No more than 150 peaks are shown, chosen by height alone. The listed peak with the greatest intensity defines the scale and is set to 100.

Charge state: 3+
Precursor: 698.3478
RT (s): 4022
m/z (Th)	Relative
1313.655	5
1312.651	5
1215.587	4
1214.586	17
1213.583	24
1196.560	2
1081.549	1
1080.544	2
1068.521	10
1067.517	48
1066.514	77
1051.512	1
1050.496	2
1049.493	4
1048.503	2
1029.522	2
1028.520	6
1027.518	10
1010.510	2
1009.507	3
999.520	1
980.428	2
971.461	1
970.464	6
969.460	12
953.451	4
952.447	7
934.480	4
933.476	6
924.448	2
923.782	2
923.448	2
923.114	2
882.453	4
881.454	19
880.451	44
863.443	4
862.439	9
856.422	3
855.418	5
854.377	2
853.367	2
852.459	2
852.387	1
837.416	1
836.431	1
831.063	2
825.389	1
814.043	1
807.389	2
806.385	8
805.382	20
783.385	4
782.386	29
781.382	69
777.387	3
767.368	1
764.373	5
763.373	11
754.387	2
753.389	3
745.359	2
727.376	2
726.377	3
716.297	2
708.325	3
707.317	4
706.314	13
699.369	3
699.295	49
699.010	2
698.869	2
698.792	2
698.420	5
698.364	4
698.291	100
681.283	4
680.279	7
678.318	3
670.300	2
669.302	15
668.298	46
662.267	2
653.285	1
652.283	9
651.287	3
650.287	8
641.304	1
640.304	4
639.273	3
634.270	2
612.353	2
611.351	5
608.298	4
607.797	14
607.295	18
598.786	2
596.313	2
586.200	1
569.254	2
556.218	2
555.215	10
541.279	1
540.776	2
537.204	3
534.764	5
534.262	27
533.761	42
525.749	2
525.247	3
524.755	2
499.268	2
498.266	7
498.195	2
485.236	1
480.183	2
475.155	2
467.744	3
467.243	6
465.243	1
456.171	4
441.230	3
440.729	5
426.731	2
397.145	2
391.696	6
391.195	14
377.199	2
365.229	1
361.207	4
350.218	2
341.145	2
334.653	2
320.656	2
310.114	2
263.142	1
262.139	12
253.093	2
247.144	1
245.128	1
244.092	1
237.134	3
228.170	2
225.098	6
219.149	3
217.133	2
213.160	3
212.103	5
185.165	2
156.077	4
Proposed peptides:
1. DHGSTGILVFPNEDLHVKD | near certain
Modifications: none | Mass error: -0.5 ppm | Bond coverage: 16 of 18 | Protein: Legumain (LGMN, Q99538) | Position in protein: 147-165 | Neutral mass: 2092.022 Da
Annotation:
185.165	int(LV-CO)
212.103	int(PN)
213.160	int(LV)
217.133	int(FP-CO)
219.149	int(VF-CO)
225.098	a2
228.170	int(VK)
237.134	int(HV)
244.092	int(NE)
245.128	int(FP)
247.144	int(VF)
253.093	b2
262.139	y2
263.142	y2 isotope
310.114	b3
334.653	b7++
341.145	int(PNE)
350.218	int(LHV)
361.207	y3
365.229	int(HVK)
391.195	b8++
391.696	b8++ isotope
397.145	b4
440.729	b9++
441.230	b9++ isotope
456.171	int(PNED)
465.243	int(DLHV)
480.183	b5-H2O
485.236	y8++
498.195	b5
498.266	y4
499.268	y4 isotope
524.755	y9-H2O++
525.247	y9-NH3++
525.749	y9-NH3++ isotope
533.761	y9++
534.262	y9++ isotope
534.764	y9++ 2nd isotope
537.204	b6-H2O
555.215	b6
556.218	b6 isotope
569.254	int(PNEDL)
598.786	y10-NH3++
607.295	y10++
607.797	y10++ isotope
608.298	y10++ 2nd isotope
611.351	y5
612.353	y5 isotope
640.304	a7
641.304	a7 isotope
650.287	b7-H2O
651.287	b7-H2O isotope
668.298	b7
669.302	b7 isotope
670.300	b7 2nd isotope
706.314	int(PNEDLH)
707.317	int(PNEDLH) isotope
708.325	int(PNEDLH) 2nd isotope
726.377	y6
727.376	y6 isotope
753.389	a8
754.387	a8 isotope
763.373	b8-H2O
764.373	b8-H2O isotope
781.382	b8
782.386	b8 isotope
783.385	b8 2nd isotope
837.416	y7-H2O
852.459	a9
855.418	y7
856.422	y7 isotope
862.439	b9-H2O
863.443	b9-H2O isotope
880.451	b9
881.454	b9 isotope
882.453	b9 2nd isotope
969.460	y8
970.464	y8 isotope
971.461	y8 2nd isotope
999.520	a10
1009.507	b10-H2O
1010.510	b10-H2O isotope
1027.518	b10
1028.520	b10 isotope
1029.522	b10 2nd isotope
1048.503	y9-H2O
1049.493	y9-NH3
1050.496	y9-NH3 isotope
1066.514	y9
1067.517	y9 isotope
1068.521	y9 2nd isotope
1196.560	y10-NH3
1213.583	y10
1214.586	y10 isotope
1215.587	y10 2nd isotope
1312.651	y11
1313.655	y11 isotope

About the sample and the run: Taxonomy: Homo sapiens. Sample conditions: strain: LP-1; material: cell line MHC class I immunopeptides; extract: 50% acetonitrile C18 elution. Enzyme: none (no digestion step). Acquisition details: instrument Q Exactive, fragmentation HCD.